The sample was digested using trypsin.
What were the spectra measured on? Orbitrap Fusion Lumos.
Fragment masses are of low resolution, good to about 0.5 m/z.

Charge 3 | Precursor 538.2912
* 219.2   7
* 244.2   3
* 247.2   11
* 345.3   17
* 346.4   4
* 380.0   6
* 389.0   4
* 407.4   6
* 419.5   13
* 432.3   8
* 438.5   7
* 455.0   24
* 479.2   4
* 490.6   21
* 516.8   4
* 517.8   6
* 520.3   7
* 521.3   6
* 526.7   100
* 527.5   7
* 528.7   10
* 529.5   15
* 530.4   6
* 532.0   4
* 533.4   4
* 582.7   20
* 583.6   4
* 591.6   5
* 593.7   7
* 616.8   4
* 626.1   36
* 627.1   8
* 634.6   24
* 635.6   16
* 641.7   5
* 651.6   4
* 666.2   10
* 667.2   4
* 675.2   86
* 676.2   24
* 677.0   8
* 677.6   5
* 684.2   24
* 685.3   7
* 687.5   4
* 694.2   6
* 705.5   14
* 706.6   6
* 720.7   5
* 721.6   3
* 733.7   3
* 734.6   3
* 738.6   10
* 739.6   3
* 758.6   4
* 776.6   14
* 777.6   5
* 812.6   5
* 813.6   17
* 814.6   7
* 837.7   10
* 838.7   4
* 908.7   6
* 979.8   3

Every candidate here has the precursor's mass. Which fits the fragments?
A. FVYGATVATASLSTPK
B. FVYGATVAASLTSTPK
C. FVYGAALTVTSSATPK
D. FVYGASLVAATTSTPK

D, which is FVYGASLVAATTSTPK. b and y ions matched to peaks: 8 for A, 9 for B, 6 for C and 16 for D.

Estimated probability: 99%
Peak assignments: 244.2 y2, 345.3 y3, 432.3 y4, 533.4 y5, 705.5 y7, 776.6 y8, 389.0 y8++, 438.5 y9++, 684.2 y14++, 247.2 b2, 738.6 b7, 837.7 b8, 419.5 b8++, 908.7 b9, 455.0 b9++, 490.6 b10++, 687.5 y7-H2O, 529.5 y11-H2O++, 675.2 y14-H2O++, 582.7 b12-H2O++, 626.1 b13-H2O++, 219.2 a2, 706.6 y7 isotope, 739.6 b7 isotope, 777.6 y8 isotope, 838.7 b8 isotope